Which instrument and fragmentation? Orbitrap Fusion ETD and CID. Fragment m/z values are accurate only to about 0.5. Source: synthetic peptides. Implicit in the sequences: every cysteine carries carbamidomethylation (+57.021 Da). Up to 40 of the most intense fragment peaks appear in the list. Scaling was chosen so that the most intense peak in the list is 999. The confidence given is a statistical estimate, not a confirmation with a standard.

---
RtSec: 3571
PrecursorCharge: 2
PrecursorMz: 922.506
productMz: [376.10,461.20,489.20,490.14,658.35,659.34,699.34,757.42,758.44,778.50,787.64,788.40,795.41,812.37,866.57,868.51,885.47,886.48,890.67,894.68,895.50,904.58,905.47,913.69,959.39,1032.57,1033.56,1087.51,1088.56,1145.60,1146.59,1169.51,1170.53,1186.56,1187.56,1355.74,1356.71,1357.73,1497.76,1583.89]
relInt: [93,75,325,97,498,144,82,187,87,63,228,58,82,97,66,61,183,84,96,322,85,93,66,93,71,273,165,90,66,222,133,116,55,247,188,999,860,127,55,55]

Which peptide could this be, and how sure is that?
1. NM[Oxidation]NLPILFQVPDVLSK (confidence 99%)

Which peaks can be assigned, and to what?
1355.74 (y12); 1356.71 (y12 13C); 658.35 (y6); 489.20 (b4); 1032.57 (y9); 1186.56 (b10); 1145.60 (y10); 1187.56 (b10 13C); 757.42 (y7); 885.47 (y8); 1033.56 (y9 13C); 659.34 (y6 13C); 1146.59 (y10 13C); 1169.51 (b10-NH3); 812.37 (b7); 490.14 (b4 13C); 913.69 (prec-H2O++); 376.10 (b3); 1087.51 (b9); 758.44 (y7 13C); 886.48 (y8 13C); 795.41 (b7-NH3); 699.34 (b6); 461.20 (a4); 959.39 (b8); 1088.56 (b9 13C); 868.51 (y8-NH3); 1170.53 (b10-NH3 13C); 1497.76 (b13)

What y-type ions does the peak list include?
y6, y7, y8, y9, y10 and y12.

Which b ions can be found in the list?
b3, b4, b6, b7, b8, b9, b10 and b13.